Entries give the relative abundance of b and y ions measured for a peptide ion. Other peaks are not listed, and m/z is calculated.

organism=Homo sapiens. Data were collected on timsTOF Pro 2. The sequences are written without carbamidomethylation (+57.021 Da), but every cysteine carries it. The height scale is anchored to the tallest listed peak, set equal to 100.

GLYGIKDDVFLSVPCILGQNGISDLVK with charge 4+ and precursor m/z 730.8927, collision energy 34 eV
561.324(47) [y5]
632.377(26) [b6]
731.430(56) [y7]
757.406(100) [y14++]
806.940(9) [y15++]
845.473(31) [y8]
862.430(10) [b8]
906.998(39) [y17++]
946.005(33) [b17++]
961.499(44) [b9]
973.531(16) [y9]
1030.553(34) [y10]
1108.567(46) [b10]
1143.637(31) [y11]
1221.651(13) [b11]
1256.721(54) [y12]
1407.752(24) [b13]

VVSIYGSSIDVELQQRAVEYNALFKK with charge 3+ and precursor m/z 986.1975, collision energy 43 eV
275.208(39) [y2]
286.176(57) [b3]
399.260(80) [b4]
562.324(54) [b5]
619.345(32) [b6]
733.909(47) [y12++]
883.504(40) [y7]
923.489(65) [b17++]
968.536(48) [y16++]
973.023(56) [b18++]
1012.546(100) [y8]
1026.050(46) [y17++]
1082.592(22) [y18++]
1169.624(38) [y20++]
1198.134(70) [y21++]
1211.616(26) [b22++]
1279.666(52) [y22++]
1336.208(57) [y23++]
1379.724(51) [y24++]

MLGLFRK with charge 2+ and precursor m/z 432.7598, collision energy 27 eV
302.153(35) [b3]
303.214(18) [y2]
450.282(58) [y3]
563.366(15) [y4]
620.388(100) [y5]
718.407(19) [b6]
733.472(43) [y6]